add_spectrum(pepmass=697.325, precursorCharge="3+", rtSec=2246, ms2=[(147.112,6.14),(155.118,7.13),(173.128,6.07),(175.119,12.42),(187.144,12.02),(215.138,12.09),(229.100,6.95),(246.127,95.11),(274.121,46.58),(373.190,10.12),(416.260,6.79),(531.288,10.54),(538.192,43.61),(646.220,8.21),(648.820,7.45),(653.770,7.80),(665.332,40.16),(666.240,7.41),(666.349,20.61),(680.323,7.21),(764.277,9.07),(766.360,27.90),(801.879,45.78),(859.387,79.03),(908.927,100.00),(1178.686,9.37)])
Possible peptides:
1) C(+57.02)LVDASDTSQGRGPDDLQR - 90%
Mods: carbamidomethylation on C1 | Chemical formula: C82H136N28O34S | Intensity explained: 73% | Bonds covered: 8 of 18 | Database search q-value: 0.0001 | Species: Homo sapiens | Order taken from the database: C1-L2, S6-D7, T8-D15, L17-Q18
Explained peaks:
175.119 → y1
246.127 → a2
274.121 → b2
373.190 → b3
416.260 → y3
531.288 → y4
665.332 → y12(2+)
766.360 → y14(2+)
801.879 → y15(2+)
859.387 → y16(2+)
908.927 → y17(2+)

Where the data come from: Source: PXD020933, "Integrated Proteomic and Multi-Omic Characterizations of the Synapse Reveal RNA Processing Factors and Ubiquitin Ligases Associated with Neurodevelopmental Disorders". Species in the dataset: Homo sapiens and Mus musculus. Sample conditions: material: fetal cortex; time: third trimester; extract: postsynaptic density fraction. Protein cleavage by trypsin. MS instrument: Q Exactive | fragmentation: HCD.